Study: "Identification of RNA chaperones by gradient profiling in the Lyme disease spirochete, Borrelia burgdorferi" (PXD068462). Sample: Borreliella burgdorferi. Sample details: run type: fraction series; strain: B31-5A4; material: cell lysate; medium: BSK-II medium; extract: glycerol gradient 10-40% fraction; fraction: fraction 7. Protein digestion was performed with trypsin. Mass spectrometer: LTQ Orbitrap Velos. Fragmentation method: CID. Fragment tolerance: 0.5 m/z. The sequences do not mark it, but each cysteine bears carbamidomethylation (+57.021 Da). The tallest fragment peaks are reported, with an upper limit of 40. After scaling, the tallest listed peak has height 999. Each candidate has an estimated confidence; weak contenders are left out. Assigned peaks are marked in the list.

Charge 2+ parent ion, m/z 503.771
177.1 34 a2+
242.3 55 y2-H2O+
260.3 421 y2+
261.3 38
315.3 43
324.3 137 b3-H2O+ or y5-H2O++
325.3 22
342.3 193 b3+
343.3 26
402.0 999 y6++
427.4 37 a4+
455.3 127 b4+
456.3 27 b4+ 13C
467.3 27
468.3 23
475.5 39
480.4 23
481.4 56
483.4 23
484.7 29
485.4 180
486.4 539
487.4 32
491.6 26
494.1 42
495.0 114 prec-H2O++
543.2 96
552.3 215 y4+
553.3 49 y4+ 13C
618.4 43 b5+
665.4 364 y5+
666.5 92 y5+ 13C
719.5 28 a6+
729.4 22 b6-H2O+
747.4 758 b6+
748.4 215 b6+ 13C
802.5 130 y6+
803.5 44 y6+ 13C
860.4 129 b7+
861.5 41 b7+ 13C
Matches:
1. GFHIYEIK (confidence 0.99)
Molecular formula: C49H71N11O12
Monoisotopic mass: 1005.5284 Da
Intensity explained: 77%
Source protein: Enolase (eno, O51312)
Residues: 2-9
Precursor neutral mass: 1005.527 Da
Order taken from the database: G1-F2